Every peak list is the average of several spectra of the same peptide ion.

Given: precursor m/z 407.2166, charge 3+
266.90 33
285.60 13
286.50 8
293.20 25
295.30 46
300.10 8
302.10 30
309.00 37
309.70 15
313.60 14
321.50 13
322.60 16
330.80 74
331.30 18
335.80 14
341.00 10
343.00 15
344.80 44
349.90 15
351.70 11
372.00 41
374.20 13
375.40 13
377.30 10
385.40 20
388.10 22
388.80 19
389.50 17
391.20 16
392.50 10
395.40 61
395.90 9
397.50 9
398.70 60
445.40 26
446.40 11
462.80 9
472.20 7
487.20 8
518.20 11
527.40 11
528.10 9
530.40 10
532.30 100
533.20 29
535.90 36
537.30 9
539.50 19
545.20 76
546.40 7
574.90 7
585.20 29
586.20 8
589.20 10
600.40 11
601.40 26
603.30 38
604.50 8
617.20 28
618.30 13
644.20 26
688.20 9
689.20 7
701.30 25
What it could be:
#1 MKEEVASGQIK (0.99)
Elemental formula: C51H90N14O18S | Calculated mass: 1218.6278 Da | Intensity explained: 38% | Order not fixed by the main ion series: K2-E4, G8-I10
Fragment ions:
266.90 33 y5++
285.60 13 n/a
286.50 8 n/a
293.20 25 n/a
295.30 46 n/a
300.10 8 n/a
302.10 30 y6++
309.00 37 b5++
309.70 15 n/a
313.60 14 n/a
321.50 13 n/a
322.60 16 n/a
330.80 74 n/a
331.30 18 n/a
335.80 14 n/a
341.00 10 n/a
343.00 15 n/a
344.80 44 b6++
349.90 15 n/a
351.70 11 y7++
372.00 41 n/a
374.20 13 n/a
375.40 13 n/a
377.30 10 n/a
385.40 20 n/a
388.10 22 y3+ or b7++
388.80 19 n/a
389.50 17 n/a
391.20 16 n/a
392.50 10 n/a
395.40 61 n/a
395.90 9 n/a
397.50 9 n/a
398.70 60 n/a
445.40 26 y4+
446.40 11 y4+ M+1
462.80 9 n/a
472.20 7 n/a
487.20 8 n/a
518.20 11 b4+
527.40 11 n/a
528.10 9 n/a
530.40 10 n/a
532.30 100 y5+
533.20 29 y5+ M+1
535.90 36 n/a
537.30 9 b10++
539.50 19 n/a
545.20 76 y10++
546.40 7 n/a
574.90 7 n/a
585.20 29 n/a
586.20 8 n/a
589.20 10 n/a
600.40 11 n/a
601.40 26 n/a
603.30 38 y6+
604.50 8 n/a
617.20 28 b5+
618.30 13 b5+ M+1
644.20 26 n/a
688.20 9 b6+
689.20 7 n/a
701.30 25 n/a

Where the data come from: Sample: Escherichia coli. These are CID spectra. Fragment tolerance: 0.5 m/z.